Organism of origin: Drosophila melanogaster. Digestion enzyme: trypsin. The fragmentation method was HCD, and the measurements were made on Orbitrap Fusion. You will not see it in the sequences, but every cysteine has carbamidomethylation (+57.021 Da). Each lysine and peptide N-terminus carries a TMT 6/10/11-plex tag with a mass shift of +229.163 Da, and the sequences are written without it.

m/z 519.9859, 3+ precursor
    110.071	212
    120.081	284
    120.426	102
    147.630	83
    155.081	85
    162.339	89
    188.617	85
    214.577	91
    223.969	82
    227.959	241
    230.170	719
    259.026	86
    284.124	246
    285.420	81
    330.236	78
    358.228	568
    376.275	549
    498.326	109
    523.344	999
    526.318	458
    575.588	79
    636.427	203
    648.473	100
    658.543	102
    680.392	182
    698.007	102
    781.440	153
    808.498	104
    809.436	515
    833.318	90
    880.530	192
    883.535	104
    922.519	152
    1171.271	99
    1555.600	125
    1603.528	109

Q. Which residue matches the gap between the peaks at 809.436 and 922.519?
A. Spacing 113.083 -> leucine or isoleucine (L/I), residue mass 113.084.

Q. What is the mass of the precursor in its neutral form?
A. The expression (m/z − 1.00728) × 3 evaluates to 1556.936 Da.

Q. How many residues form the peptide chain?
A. 10 residues in total.

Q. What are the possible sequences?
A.
1) QPAPGELLFK 99%

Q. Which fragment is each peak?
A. 120.081: imm(F), 155.081: PG internal, 230.170: tag ion, 284.124: PGE internal, 330.236: a1, 358.228: b1, 376.275: y1, 498.326: a3, 523.344: y2, 526.318: b3, 636.427: y3, 680.392: b5, 781.440: a6, 809.436: b6, 922.519: b7

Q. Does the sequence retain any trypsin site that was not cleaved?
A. Count: 0.

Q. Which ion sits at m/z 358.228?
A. Ion b1 is the peak at m/z 358.228: the first residue (Q), charge 1+.

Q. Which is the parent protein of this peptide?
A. Neuroglian (Nrg, P20241), residues 34 to 43; it is shared, with other genes numbering 1.